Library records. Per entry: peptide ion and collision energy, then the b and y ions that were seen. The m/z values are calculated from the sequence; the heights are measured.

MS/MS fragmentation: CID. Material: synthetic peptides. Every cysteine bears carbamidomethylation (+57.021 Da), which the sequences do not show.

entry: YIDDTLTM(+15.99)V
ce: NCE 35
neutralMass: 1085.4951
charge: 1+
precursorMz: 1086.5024
masses: [366.169, 392.182, 479.253, 507.209, 580.301, 608.256, 695.328, 721.340, 810.355, 822.388, 923.439, 969.423]
heights: [14.00, 4.00, 16.00, 18.01, 14.00, 33.01, 5.00, 60.99, 16.00, 50.98, 7.00, 100.00]
assignment: ["y3", "b3", "y4", "b4", "y5", "b5", "y6", "b6", "y7", "b7", "y8", "b8"]

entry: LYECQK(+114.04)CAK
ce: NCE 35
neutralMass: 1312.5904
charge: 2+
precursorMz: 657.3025
masses: [218.150, 277.155, 378.181, 406.197, 454.707, 468.716, 519.229, 548.731, 566.228, 600.760, 620.318, 694.286, 748.377, 908.408, 936.424, 1037.450, 1096.455, 1167.492]
heights: [4.00, 15.00, 30.00, 20.00, 2.00, 1.00, 21.00, 4.00, 4.00, 100.00, 34.01, 2.00, 7.00, 27.00, 16.00, 46.00, 6.00, 13.00]
assignment: ["y2", "b2", "y3", "b3", "y6^2+", "b6^2+", "y7^2+", "b7^2+", "b4", "y8^2+", "y4", "b5", "y5", "y6", "b6", "y7", "b7", "b8"]

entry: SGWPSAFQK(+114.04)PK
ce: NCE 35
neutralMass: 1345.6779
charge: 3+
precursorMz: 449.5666
masses: [145.061, 244.166, 307.685, 331.140, 381.219, 416.737, 428.193, 460.253, 486.303, 508.780, 515.225, 552.267, 586.262, 600.793, 601.819, 614.362, 630.330, 733.330, 761.430]
heights: [2.00, 13.00, 3.00, 26.00, 9.00, 3.00, 5.00, 2.00, 12.00, 100.00, 2.00, 4.00, 12.00, 1.00, 32.01, 13.00, 7.00, 2.00, 2.00]
assignment: ["b2", "y2", "y4^2+", "b3", "y5^2+", "y6^2+", "b4", "y7^2+", "y3", "y8^2+", "b5", "b9^2+", "b6", "b10^2+", "y9^2+", "y4", "y10^2+", "b7", "y5"]

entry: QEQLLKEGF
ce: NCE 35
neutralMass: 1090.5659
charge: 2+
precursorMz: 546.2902
masses: [166.086, 223.108, 240.626, 258.108, 352.150, 386.167, 417.740, 463.751, 480.245, 482.261, 499.251]
heights: [6.38, 6.38, 4.25, 4.25, 6.38, 4.25, 4.25, 14.89, 100.00, 51.07, 6.38]
assignment: ["y1", "y2", "y4^2+", "b2", "y3", "b3", "y7^2+", "b8^2+", "y4", "y8^2+", "b4"]

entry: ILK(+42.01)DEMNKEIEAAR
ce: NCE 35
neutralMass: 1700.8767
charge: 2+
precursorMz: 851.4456
masses: [246.156, 317.193, 397.281, 443.721, 446.236, 465.754, 507.768, 512.308, 559.320, 572.289, 595.795, 628.831, 641.350, 653.309, 688.362, 728.871, 738.362, 772.391, 794.904, 816.457, 886.434, 930.500, 1014.529, 1061.541, 1143.571, 1190.583, 1256.656, 1305.610, 1385.698, 1456.735, 1475.716, 1527.772]
heights: [1.00, 18.01, 18.01, 1.00, 15.00, 2.00, 3.00, 6.00, 38.99, 3.00, 10.00, 2.00, 7.00, 13.00, 29.00, 3.00, 100.00, 5.00, 58.01, 18.99, 11.00, 37.99, 9.00, 36.01, 18.01, 37.01, 11.00, 66.99, 14.00, 3.00, 16.00, 9.00]
assignment: ["y2", "y3", "b3", "b7^2+", "y4", "y8^2+", "b8^2+", "b4", "y5", "b9^2+", "y10^2+", "b10^2+", "b5", "y11^2+", "y6", "b12^2+", "y12^2+", "b6", "y13^2+", "y7", "b7", "y8", "b8", "y9", "b9", "y10", "b10", "y11", "b11", "b12", "y12", "b13"]

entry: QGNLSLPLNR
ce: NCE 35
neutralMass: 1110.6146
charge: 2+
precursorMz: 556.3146
masses: [186.087, 289.162, 300.130, 402.246, 413.214, 463.775, 492.285, 499.299, 500.246, 612.383, 613.330, 699.415, 812.499, 926.542]
heights: [2.00, 2.00, 5.00, 2.00, 8.00, 2.00, 1.00, 100.00, 26.00, 26.00, 16.00, 41.99, 8.00, 3.00]
assignment: ["b2", "y2", "b3", "y3", "b4", "y8^2+", "y9^2+", "y4", "b5", "y5", "b6", "y6", "y7", "y8"]

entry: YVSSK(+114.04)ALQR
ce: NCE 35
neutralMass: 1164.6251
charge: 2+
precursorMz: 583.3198
masses: [175.119, 263.139, 303.178, 350.171, 365.222, 408.738, 416.262, 452.254, 487.299, 496.264, 501.788, 679.341, 729.437, 750.378, 816.469, 863.462, 903.501, 991.521, 1002.569]
heights: [7.00, 25.00, 20.00, 6.00, 7.00, 4.00, 18.99, 100.00, 32.01, 7.00, 9.00, 10.00, 12.00, 10.00, 18.99, 14.00, 97.02, 30.00, 2.00]
assignment: ["y1", "b2", "y2", "b3", "y5^2+", "y6^2+", "y3", "y7^2+", "y4", "b8^2+", "y8^2+", "b5", "y5", "b6", "y6", "b7", "y7", "b8", "y8"]

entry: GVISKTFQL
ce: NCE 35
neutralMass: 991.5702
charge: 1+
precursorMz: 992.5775
masses: [357.213, 485.308, 508.277, 586.356, 636.372, 723.404, 733.424, 836.488, 861.483, 935.556]
heights: [6.00, 14.00, 1.00, 36.01, 20.00, 45.00, 45.00, 18.01, 100.00, 1.00]
assignment: ["b4", "b5", "y4", "b6", "y5", "y6", "b7", "y7", "b8", "y8"]

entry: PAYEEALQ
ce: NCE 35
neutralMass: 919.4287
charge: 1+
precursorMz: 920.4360
masses: [332.160, 460.240, 461.203, 589.283, 590.246, 661.283, 752.346, 774.367]
heights: [6.00, 2.00, 18.01, 3.00, 22.00, 66.99, 4.00, 100.00]
assignment: ["b3", "y4", "b4", "y5", "b5", "b6", "y6", "b7"]

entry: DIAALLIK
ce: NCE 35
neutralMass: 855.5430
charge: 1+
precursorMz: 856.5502
masses: [300.155, 371.193, 373.281, 484.277, 486.365, 557.402, 597.361, 628.439, 710.445, 741.523]
heights: [10.00, 27.00, 11.00, 68.02, 7.00, 8.00, 100.00, 10.00, 17.00, 18.01]
assignment: ["b3", "b4", "y3", "b5", "y4", "y5", "b6", "y6", "b7", "y7"]